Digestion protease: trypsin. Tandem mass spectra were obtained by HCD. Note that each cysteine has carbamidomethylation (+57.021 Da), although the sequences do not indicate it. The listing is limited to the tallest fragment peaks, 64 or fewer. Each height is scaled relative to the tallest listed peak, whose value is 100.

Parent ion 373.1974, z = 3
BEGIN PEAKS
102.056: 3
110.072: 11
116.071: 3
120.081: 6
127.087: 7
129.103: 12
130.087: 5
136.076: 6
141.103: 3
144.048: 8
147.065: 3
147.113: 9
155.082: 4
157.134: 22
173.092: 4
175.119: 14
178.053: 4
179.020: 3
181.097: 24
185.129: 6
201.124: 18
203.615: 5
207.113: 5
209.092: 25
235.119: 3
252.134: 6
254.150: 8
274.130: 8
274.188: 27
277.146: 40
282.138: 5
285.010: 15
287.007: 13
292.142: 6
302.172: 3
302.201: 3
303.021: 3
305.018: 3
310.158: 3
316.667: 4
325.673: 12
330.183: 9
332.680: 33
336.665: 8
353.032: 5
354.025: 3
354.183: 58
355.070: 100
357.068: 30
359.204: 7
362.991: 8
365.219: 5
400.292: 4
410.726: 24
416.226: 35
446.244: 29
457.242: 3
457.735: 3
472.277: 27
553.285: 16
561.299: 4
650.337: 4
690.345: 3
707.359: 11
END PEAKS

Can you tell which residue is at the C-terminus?
R (arginine).

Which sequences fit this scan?
EPALGPHGPSR - 0.99

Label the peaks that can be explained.
102.056 (a1+) | 110.072 (immonium H) | 175.119 (y1+) | 209.092 (b2-H2O+) | 277.146 (y5++) | 292.142 (GPH internal) | 316.667 (y6-H2O++) | 325.673 (y6++) | 330.183 (y10+++) | 354.183 (y7++) | 359.204 (y3+) | 410.726 (y8++) | 416.226 (y4+) | 446.244 (y9++) | 553.285 (y5+) | 650.337 (y6+) | 707.359 (y7+)